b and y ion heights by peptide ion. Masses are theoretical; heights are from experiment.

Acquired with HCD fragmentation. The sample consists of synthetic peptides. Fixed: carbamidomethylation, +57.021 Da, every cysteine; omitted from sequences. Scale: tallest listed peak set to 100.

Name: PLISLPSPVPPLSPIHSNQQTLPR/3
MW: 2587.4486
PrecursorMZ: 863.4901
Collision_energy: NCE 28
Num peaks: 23
175.119 3 y1
211.144 28 b2
272.172 3 y2
324.228 15 b3
411.260 23 b4
524.344 16 b5
540.781 3 y9++
597.323 2 y10++
645.849 4 y11++
689.365 5 y12++
794.434 2 y14++
842.960 70 y15++
904.550 3 b9
941.021 11 y17++
943.496 4 y8
984.537 5 y18++
1033.063 100 y19++
1080.554 5 y9
1089.605 8 y20++
1133.121 8 y21++
1189.663 4 y22++
1290.691 4 y11
1684.913 4 y15

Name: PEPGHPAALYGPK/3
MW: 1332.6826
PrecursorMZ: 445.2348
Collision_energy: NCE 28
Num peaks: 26
147.113 5 y1
227.103 32 b2
244.166 5 y2
259.622 6 b5++
301.187 7 y3
308.148 2 b6++
343.666 5 b7++
379.185 4 b8++
381.177 1 b4
408.734 50 y8++
435.727 2 b9++
464.250 7 y4
477.264 21 y9++
505.775 7 y10++
517.259 1 b10++
518.236 14 b5
545.769 3 b11++
554.301 100 y11++
577.334 3 y5
618.822 5 y12++
648.372 16 y6
719.409 12 y7
757.363 1 b8
816.461 50 y8
870.447 1 b9
1010.542 1 y10

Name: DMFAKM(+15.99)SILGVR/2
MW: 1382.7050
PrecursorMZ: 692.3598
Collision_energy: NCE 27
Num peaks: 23
175.119 25 y1
247.075 42 b2
274.187 4 y2
331.209 33 y3
394.143 63 b3
444.293 21 y4
460.273 28 y8++
465.180 33 b4
495.792 45 y9++
557.377 10 y5
569.326 100 y10++
593.275 8 b5
634.846 76 y11++
644.409 47 y6
740.311 12 b6
791.444 75 y7
827.343 2 b7
919.539 46 y8
940.427 6 b8
990.576 39 y9
1053.511 7 b9
1137.645 12 y10
1209.601 7 b11

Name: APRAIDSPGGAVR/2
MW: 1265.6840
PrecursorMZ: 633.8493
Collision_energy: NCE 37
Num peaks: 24
169.097 4 b2
175.119 35 y1
274.187 2 y2
325.198 12 b3
396.235 4 b4
402.246 1 y4
433.230 5 b9++
459.267 1 y5
461.741 7 b10++
497.259 5 b11++
509.319 3 b5
549.804 10 y11++
556.320 15 y6
598.331 7 y12++
624.346 82 b6
643.352 100 y7
711.378 11 b7
758.379 21 y8
865.453 3 b9
871.463 13 y9
922.474 10 b10
942.500 32 y10
993.511 20 b11
1092.580 7 b12

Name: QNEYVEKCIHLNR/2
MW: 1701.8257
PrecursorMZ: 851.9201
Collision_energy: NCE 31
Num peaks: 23
175.119 21 y1
243.109 22 b2
289.162 22 y2
372.151 38 b3
402.246 25 y3
470.761 5 y7++
535.215 12 b4
535.282 5 y8++
539.305 53 y4
584.816 14 y9++
634.283 5 b5
652.389 25 y5
666.348 28 y10++
730.869 17 y11++
763.326 4 b6
787.891 11 y12++
812.420 74 y6
940.515 69 y7
1069.557 100 y8
1168.625 55 y9
1331.689 38 y10
1460.731 23 y11
1528.721 5 b12

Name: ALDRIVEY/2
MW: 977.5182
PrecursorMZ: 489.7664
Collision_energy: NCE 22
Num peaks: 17
182.081 72 y1
185.128 11 b2
285.174 1 b5++
300.155 1 b3
311.124 13 y2
334.708 4 b6++
399.229 15 b7++
410.192 3 y3
454.248 1 y7++
456.257 3 b4
523.276 1 y4
569.341 14 b5
668.409 78 b6
679.377 2 y5
794.404 32 y6
797.452 100 b7
907.488 2 y7

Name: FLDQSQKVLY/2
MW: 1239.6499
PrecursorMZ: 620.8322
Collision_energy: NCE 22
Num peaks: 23
182.081 47 y1
261.160 27 b2
295.165 79 y2
376.187 11 b3
394.234 3 y3
424.219 11 b7++
433.243 1 y7++
473.753 59 b8++
490.756 3 y8++
504.245 8 b4
522.329 6 y4
530.295 55 b9++
547.298 3 y9++
591.277 4 b5
650.387 5 y5
719.336 7 b6
737.419 14 y6
847.431 14 b7
865.478 7 y7
946.499 100 b8
980.505 40 y8
1059.583 38 b9
1093.589 3 y9

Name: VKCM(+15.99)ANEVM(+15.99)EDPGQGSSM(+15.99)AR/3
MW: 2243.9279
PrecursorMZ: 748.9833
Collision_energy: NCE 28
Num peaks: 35
175.119 1 y1
228.171 5 b2
246.156 3 y2
376.671 3 y7++
388.201 1 b3
393.191 1 y3
425.183 4 b7++
453.709 100 y9++
474.717 4 b8++
480.223 5 y4
511.222 10 y10++
535.237 3 b4
548.235 8 b9++
567.255 8 y5
606.274 5 b5
612.757 3 b10++
624.277 47 y6
649.261 8 y12++
670.270 28 b11++
698.795 1 y13++
720.317 5 b6
747.307 3 b13++
752.336 9 y7
809.357 16 y8
811.336 8 b14++
839.847 2 b15++
849.359 12 b7
906.410 79 y9
948.428 21 b8
1021.437 9 y10
1095.463 3 b9
1150.479 8 y11
1224.506 4 b10
1297.515 5 y12
1339.533 26 b11

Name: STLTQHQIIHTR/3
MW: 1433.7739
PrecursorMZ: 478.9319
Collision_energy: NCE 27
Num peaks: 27
175.119 3 y1
189.087 25 b2
207.116 3 y3++
263.658 2 y4++
276.167 5 y2
302.171 1 b3
320.200 1 y5++
384.230 2 y6++
398.701 1 b7++
403.219 2 b4
413.226 18 y3
452.759 27 y7++
455.243 1 b8++
516.789 8 y8++
526.310 16 y4
567.312 68 y9++
580.315 1 b10++
623.854 100 y10++
639.394 11 y5
668.336 1 b6
674.378 10 y11++
767.452 11 y6
796.395 2 b7
904.511 7 y7
909.479 2 b8
1022.563 1 b9
1032.570 1 y8

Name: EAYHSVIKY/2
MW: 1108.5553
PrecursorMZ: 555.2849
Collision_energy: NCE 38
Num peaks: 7
182.081 100 y1
201.087 12 b2
310.176 55 y2
423.260 9 y3
501.209 16 b4
588.241 26 b5
687.310 8 b6

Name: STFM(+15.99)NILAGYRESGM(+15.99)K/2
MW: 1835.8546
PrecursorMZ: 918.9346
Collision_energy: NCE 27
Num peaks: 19
147.113 24 y1
336.155 11 b3
438.202 9 y4
483.191 11 b4
597.234 21 b5
710.318 25 b6
723.345 10 y6
751.361 16 y13++
823.402 9 b7
824.895 28 y14++
875.419 7 y15++
886.409 19 y7
894.439 9 b8
943.430 58 y8
1014.467 55 y9
1127.551 100 y10
1240.635 18 y11
1354.678 20 y12
1399.667 8 b12

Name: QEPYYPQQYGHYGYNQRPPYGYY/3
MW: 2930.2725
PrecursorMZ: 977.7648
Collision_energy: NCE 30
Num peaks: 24
182.081 3 y1
258.108 23 b2
345.145 1 y2
355.161 2 b3
518.225 1 b4
759.335 18 y6
770.846 1 y12++
839.376 3 y13++
867.887 3 y14++
915.436 5 y7
949.418 3 y15++
1013.448 3 y16++
1043.495 3 y8
1077.477 3 y17++
1126.003 100 y18++
1157.537 6 y9
1207.535 23 y19++
1289.067 6 y20++
1320.601 3 y10
1337.593 39 y21++
1377.622 13 y11
1540.686 7 y12
1734.766 3 y14
1897.829 1 y15

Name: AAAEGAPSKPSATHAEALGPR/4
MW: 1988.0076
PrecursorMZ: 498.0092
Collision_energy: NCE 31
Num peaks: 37
143.081 66 b2
175.119 2 y1
214.119 13 b3
272.172 2 y2
329.193 9 y3
343.161 2 b4
400.183 3 b5
402.879 5 y12+++
425.730 18 y8++
442.277 5 y4
445.577 2 y13+++
471.220 1 b6
474.588 2 y14+++
476.254 6 y9++
506.939 100 y15+++
511.773 2 y10++
513.314 14 y5
530.618 13 y16+++
549.625 51 y17+++
554.281 3 b18+++
555.289 5 y11++
592.639 48 y18+++
603.815 73 y12++
616.318 80 y19+++
639.997 21 y20+++
642.357 21 y6
667.862 14 y13++
711.378 13 y14++
713.394 35 y7
759.905 89 y15++
795.423 5 y16++
823.934 23 y17++
850.453 9 y8
888.455 3 y18++
951.501 3 y9
1109.570 2 y11
1206.623 17 y12

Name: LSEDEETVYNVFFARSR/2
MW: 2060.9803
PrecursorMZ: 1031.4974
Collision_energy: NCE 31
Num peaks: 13
175.119 13 y1
262.151 7 y2
445.193 5 b4
580.304 5 y9++
629.838 6 y10++
680.362 23 y11++
744.883 29 y12++
783.426 5 y6
809.405 100 y13++
866.918 37 y14++
931.439 8 y15++
974.955 5 y16++
1159.601 5 y9